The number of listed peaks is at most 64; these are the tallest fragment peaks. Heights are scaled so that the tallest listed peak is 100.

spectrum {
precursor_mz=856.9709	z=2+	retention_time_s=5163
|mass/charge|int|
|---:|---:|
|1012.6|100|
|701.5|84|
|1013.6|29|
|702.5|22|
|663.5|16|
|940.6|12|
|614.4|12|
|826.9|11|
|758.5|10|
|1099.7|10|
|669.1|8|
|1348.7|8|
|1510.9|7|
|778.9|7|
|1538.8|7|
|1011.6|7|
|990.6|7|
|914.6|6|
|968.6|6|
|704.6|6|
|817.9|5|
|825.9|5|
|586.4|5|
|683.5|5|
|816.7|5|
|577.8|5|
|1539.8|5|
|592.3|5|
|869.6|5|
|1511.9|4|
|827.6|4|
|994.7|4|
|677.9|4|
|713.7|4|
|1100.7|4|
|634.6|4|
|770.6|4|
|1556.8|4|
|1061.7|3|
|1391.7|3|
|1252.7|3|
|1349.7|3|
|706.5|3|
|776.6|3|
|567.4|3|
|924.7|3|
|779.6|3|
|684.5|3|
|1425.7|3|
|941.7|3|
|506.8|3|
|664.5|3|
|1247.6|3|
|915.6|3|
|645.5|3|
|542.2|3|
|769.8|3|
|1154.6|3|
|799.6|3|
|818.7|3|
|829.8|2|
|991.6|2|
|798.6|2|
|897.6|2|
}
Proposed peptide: [iTRAQ8plex]-TGEAIVDAALSALR and a sodium ion in place of a proton (+21.982 Da), position not fixed by the fragments
Certainty: 90%
Protein: Protein disulfide-isomerase A6 (Pdia6, Q63081) | Location: 119-132 | Neutral mass: 1711.927 Da
Assignments:
ion	m/z
a3	586.4
b3	614.4
y7-H2O	683.5
y7	701.5
y7 13C	702.5
a5	770.6
a6	869.6
b7-H2O	994.7
y10-NH3	1011.6
b7	1012.6
b7 13C	1013.6
y11	1099.7
y11 13C	1100.7
b9	1154.6

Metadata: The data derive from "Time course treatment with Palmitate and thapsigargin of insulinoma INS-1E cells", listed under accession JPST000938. Species of origin: Rattus rattus. Sample conditions: material: INS-1E insulinoma cells; strain: INS-1E. Digestion was done with trypsin. Mass spectrometer: LTQ Orbitrap Velos. Fragmentation method: CID. Fragments were measured at unit resolution, so match them within 0.5 m/z.